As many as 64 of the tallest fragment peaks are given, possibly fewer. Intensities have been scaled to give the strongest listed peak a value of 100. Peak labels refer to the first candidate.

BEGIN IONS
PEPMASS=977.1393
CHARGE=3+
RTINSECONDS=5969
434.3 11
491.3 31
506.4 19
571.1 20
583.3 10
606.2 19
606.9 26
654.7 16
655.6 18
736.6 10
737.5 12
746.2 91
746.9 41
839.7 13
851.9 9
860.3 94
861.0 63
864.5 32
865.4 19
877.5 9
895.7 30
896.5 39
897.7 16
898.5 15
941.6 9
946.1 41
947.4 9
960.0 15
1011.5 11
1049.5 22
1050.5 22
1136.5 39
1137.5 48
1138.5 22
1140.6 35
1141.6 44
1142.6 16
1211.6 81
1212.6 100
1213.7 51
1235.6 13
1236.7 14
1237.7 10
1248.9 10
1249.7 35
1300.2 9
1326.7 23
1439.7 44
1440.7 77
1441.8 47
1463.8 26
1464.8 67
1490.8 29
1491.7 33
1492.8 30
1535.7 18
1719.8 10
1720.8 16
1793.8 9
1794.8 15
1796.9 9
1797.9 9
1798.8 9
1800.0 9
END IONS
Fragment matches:
y4	434.3
b6²⁺	506.4
y15²⁺	746.2
y17²⁺	860.3
b5	864.5
b5 13C	865.4
y8	877.5
y18²⁺	895.7
b14²⁺	897.7
y19²⁺	960.0
b6	1011.5
y10	1049.5
y11	1136.5
b7	1140.6
b8	1211.6
y12	1235.6
b21²⁺	1248.9
b10	1439.7
y15	1490.8
y15 13C	1491.7
b14	1793.8
ID: (tmtpro)-VTTEEFEAPMPSAVSGDDSQLTASR
Probability correct: 99%
PTMs: a TMTpro tag on the N-terminus | Calculated monoisotopic mass: 2928.3983 Da | Error: -0.8 ppm | Explained intensity: 37% | Protein: Biorientation of chromosomes in cell division protein 1-like 1 (BOD1L1, Q8NFC6) | Taxon: Homo sapiens

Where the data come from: In terms of species, the sample is from Homo sapiens. Proteome integral solubility alteration (PISA) thermal stability assays were used to find proteins whose thermostability changes with calcium, across human cell lysate, yeast lysate and mouse mitochondria. In these runs, HEK293T lysates treated with EGTA, calcium, magnesium or calcium plus magnesium were heated over a 42-62 °C gradient, and the soluble fractions were TMTpro-multiplexed and fractionated. HEK293T lysate mixed with EGTA, CaCl2, MgCl2 or both, heated 42-62 °C, soluble fraction collected; reduced, alkylated, SP3 cleanup, LysC/trypsin digestion, TMTpro labelling, fractionation; Orbitrap Eclipse LC-MS/MS. Sample details: strain: HEK293T; material: cell lysate, soluble fraction after heating; treatment: thermal gradient 42-62 °C (PISA); fraction: 3. The digest was prepared with trypsin. Instrument used: Orbitrap Eclipse. Fragmentation used: CID. Expect fragment mass errors of up to 0.5 m/z.